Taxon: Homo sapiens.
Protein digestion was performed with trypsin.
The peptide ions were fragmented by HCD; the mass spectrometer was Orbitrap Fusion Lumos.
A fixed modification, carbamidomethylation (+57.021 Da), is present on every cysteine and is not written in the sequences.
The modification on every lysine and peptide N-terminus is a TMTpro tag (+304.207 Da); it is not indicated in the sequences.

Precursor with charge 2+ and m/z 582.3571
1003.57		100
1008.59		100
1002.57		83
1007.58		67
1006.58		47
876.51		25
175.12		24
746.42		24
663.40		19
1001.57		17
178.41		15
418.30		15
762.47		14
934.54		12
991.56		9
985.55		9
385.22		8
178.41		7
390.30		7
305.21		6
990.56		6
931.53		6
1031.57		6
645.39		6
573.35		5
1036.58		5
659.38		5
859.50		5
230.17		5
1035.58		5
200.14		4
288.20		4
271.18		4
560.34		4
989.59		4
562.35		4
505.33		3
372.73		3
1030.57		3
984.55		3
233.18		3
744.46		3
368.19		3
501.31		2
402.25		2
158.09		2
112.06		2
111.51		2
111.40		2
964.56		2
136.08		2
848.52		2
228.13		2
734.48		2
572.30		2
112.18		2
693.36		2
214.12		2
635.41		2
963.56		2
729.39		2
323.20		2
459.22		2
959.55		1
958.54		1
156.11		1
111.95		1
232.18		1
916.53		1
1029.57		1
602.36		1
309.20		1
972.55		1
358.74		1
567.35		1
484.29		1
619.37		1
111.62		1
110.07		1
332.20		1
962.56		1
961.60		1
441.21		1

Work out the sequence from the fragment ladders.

The precursor appears at m/z 582.3571 with charge 2+; its neutral mass is 1162.700 Da.

y ladder, read from the C-terminal end, beginning with water plus a proton (19.018):
y1 175.12: +156.10 = R
y2 288.20: +113.08 = L/I
y3 402.25: +114.05 = N
y4 501.31: +99.06 = V
y5 602.36: +101.05 = T
y6 659.38: +57.02 = G
y7 746.42: +87.04 = S
Intact peptide (MH+) less the final y ion: 417.29 = L/I with the terminal +304.21

The b series goes from the N-terminus, and its starting value is a proton (1.007):
b1 418.30: +417.29 = L/I with the terminal +304.21
b2 505.33: +87.03 = S
b3 562.35: +57.02 = G
b4 663.40: +101.05 = T
b5 762.47: +99.07 = V
b6 876.51: +114.04 = N
b7 989.59: +113.08 = L/I
The gap from the last b ion to the whole peptide (MH+, less water) is 156.11, which corresponds to R

The peptide that matches is ISGTVNIR, with a calculated mass of 1162.699 Da. The steps do not tell L from I, so the letters chosen there are not shown by the ladders.

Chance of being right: 99%
Assignments: y(1) (175.12); y(2) (288.20); y(3) (402.25); y(4) (501.31); y(5) (602.36); y(6) (659.38); y(7) (746.42); b(1) (418.30); b(2) (505.33); b(3) (562.35); b(4) (663.40); b(5) (762.47); b(6) (876.51); b(7) (989.59); y(1)-NH3 (158.09); y(2)-NH3 (271.18); y(3)-NH3 (385.22); y(4)-NH3 (484.29); y(7)-NH3 (729.39); b(4)-H2O (645.39); b(5)-H2O (744.46); a(1) (390.30); a(4) (635.41); a(5) (734.48); a(6) (848.52); a(7) (961.60); p-H2O++ (573.35); whole tag (305.21)